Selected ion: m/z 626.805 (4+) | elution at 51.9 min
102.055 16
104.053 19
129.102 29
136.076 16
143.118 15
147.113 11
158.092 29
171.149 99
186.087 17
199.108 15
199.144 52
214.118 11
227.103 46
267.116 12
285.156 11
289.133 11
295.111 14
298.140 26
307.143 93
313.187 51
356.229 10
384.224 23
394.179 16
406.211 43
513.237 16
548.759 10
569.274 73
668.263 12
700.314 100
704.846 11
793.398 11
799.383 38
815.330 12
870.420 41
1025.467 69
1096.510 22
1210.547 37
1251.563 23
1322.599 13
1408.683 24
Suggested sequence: VVNAPIFHVNSDDPEAVMYVC[+57.0215]K 0.99
Mods: carbamidomethylation on C21 | Chemical formula: C111H170N28O34S2 | Intensity explained: 83% | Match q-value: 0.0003
Fragment matches:
102.055 16 immonium E
104.053 19 immonium M
129.102 29 y1-H2O
136.076 16 immonium Y
143.118 15 n/a
147.113 11 y1
158.092 29 NA-CO internal
171.149 99 a2
186.087 17 NA internal
199.108 15 PE-CO internal
199.144 52 b2
214.118 11 VN internal
227.103 46 PE internal
267.116 12 MY-CO internal
285.156 11 VNA internal
289.133 11 y2-H2O
295.111 14 MY internal
298.140 26 PEA internal
307.143 93 y2
313.187 51 b3
356.229 10 a4
384.224 23 b4
394.179 16 VMY internal
406.211 43 y3
513.237 16 n/a
548.759 10 y9²⁺
569.274 73 y4
668.263 12 n/a
700.314 100 y5
704.846 11 b13²⁺
793.398 11 n/a
799.383 38 y6
815.330 12 n/a
870.420 41 y7
1025.467 69 n/a
1096.510 22 y9
1210.547 37 n/a
1251.563 23 n/a
1322.599 13 n/a
1408.683 24 b13

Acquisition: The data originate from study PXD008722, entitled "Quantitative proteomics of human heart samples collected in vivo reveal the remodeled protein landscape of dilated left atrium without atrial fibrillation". The sample analysed here came from Homo sapiens. Deep label-free proteomics of cardiac biopsies taken during mitral valve surgery from patients with mitral valve regurgitation and dilated left atrium but no atrial fibrillation, comparing right atrium, left atrium and left ventricle. These runs cover only right atrial biopsies from three individuals, each pre-fractionated into 12 high-pH fractions. Sample details: material: right atrium biopsy; clinical group: mitral valve regurgitation; fraction: 10. Protease for the digest: trypsin. MS2 spectra: HCD, acquired on Q Exactive.